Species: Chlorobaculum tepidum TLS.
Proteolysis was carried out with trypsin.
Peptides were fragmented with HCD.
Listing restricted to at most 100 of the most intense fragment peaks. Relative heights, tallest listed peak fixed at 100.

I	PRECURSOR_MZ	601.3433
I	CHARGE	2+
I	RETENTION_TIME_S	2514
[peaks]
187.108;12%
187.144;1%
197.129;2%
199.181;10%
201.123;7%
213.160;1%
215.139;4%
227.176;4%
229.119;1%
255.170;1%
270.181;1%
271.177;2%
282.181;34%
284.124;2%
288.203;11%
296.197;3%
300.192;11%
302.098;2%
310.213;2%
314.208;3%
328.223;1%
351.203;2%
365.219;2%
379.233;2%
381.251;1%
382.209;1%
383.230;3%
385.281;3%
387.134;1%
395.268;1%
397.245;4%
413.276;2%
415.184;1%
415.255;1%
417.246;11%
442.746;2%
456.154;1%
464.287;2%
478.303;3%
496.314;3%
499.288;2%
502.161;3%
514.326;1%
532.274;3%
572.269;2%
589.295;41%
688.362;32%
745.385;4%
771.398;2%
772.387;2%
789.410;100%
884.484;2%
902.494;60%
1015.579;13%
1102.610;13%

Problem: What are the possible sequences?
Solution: VSIITVGDELR
Est. probability: 99%

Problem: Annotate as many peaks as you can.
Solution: 789.410 = y7, 902.494 = y8, 589.295 = y5, 282.181 = b3-H2O, 688.362 = y6, 1015.579 = y9, 1102.610 = y10, 187.108 = b2, 417.246 = y3, 300.192 = b3, 288.203 = y2, 199.181 = II-CO internal, 201.123 = SI internal, 227.176 = II internal, 215.139 = IT internal, 532.274 = y4, 496.314 = b5-H2O, 385.281 = a4, 314.208 = SII internal, 296.197 = SII-H2O internal, 499.288 = y9-H2O^2, 884.484 = y8-H2O, 413.276 = b4, 442.746 = y8-H2O^2, 310.213 = IIT-H2O internal, 197.129 = IT-H2O internal, 302.098 = GDE internal, 772.387 = y7-NH3, 572.269 = y5-NH3, 771.398 = y7-H2O, 271.177 = y2-NH3, 187.144 = IT-CO internal, 328.223 = IIT internal, 514.326 = b5, 415.255 = SIIT internal, 395.268 = b4-H2O, 415.184 = GDEL internal

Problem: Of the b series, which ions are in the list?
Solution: b2, b3, b4 and b5.

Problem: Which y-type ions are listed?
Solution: y2, y3, y4, y5, y6, y7, y8, y9 and y10.

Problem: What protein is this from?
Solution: Molybdopterin molybdenumtransferase (moeA, Q8KCT1), residues 198 to 208.

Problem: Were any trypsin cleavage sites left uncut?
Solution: Count: 0.